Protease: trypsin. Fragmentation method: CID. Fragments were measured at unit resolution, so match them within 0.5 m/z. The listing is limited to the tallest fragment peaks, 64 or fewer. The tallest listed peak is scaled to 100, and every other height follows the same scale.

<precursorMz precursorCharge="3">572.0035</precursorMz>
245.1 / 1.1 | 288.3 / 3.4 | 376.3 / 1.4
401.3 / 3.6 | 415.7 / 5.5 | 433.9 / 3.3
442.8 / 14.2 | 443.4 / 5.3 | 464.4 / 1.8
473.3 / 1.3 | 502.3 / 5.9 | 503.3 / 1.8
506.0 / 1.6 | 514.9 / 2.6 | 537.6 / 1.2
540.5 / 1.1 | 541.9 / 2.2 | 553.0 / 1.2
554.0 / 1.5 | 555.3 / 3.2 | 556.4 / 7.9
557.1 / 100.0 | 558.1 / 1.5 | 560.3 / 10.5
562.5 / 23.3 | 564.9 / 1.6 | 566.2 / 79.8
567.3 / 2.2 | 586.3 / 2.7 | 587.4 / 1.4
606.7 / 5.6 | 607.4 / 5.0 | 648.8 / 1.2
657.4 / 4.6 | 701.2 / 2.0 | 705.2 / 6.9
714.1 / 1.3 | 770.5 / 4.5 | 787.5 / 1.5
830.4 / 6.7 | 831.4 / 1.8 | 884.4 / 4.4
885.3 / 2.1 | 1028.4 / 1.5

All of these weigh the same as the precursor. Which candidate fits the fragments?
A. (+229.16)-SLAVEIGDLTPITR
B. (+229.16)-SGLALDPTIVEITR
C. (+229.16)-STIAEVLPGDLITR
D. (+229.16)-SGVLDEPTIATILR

The peptide is (+229.16)-SGVLDEPTIATILR (D).

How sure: 0.99
Fragment annotation: {"288.3": "y2", "401.3": "y3", "433.9": "y8-H2O(2+)", "442.8": "y8(2+)", "502.3": "y4", "503.3": "y4 isotope", "514.9": "b8(2+)", "555.3": "y5-H2O", "562.5": "b9-H2O(2+)", "566.2": "parent-H2O(3+)", "586.3": "b4", "657.4": "b11(2+)", "830.4": "b6", "831.4": "b6 isotope", "884.4": "y8", "885.3": "y8 isotope"}